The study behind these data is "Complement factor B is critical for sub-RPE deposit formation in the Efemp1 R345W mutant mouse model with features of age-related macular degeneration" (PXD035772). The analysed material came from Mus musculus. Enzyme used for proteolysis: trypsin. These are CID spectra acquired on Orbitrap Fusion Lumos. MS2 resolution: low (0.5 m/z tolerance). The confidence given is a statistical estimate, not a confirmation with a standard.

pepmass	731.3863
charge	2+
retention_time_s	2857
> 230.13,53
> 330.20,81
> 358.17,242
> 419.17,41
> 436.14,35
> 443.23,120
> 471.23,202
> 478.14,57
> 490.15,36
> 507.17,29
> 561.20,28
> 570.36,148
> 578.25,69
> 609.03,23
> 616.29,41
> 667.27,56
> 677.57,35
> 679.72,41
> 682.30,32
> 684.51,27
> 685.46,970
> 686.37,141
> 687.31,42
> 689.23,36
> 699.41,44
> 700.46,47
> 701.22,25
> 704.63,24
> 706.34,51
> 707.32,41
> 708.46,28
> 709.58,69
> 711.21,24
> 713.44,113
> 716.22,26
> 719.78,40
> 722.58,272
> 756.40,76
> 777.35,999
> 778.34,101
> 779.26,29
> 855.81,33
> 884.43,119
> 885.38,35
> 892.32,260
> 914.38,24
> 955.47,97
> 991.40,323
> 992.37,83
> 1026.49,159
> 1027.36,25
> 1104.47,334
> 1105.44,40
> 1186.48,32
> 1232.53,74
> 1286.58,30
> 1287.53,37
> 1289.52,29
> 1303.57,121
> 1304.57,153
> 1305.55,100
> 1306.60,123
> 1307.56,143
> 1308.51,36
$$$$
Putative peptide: (+229.16)-QIVDAQAAC(+57.02)TR (99%)
PTMs: a TMT 6/10/11-plex tag on the N-terminus and carbamidomethylation on C9 | Elemental formula: C57[13C]4H105N18[15N]O20S | Calculated monoisotopic mass: 1460.7609 Da | Share of listed intensity explained: 75% | Taxon: Mus musculus
Ions assigned: y7 at 777.35 | b4 at 685.46 | y10 at 1104.47 | y9 at 991.40 | prec-18^2 at 722.58 | y8 at 892.32 | b1 at 358.17 | b2 at 471.23 | b8 at 1026.49 | b3 at 570.36 | b4 iso1 at 686.37 | a2 at 443.23 | b6 at 884.43 | y7 iso1 at 778.34 | b7 at 955.47 | y9 iso1 at 992.37 | a1 at 330.20 | b5 at 756.40 | y5 at 578.25 | b4-18 at 667.27 | y6 at 706.34 | y3-17 at 419.17 | y10 iso1 at 1105.44 | b10 at 1287.53 | y6-17 at 689.23 | y4-17 at 490.15 | b6 iso1 at 885.38 | y3 at 436.14 | b9 at 1186.48 | y4 at 507.17 | y5-17 at 561.20 | b8 iso1 at 1027.36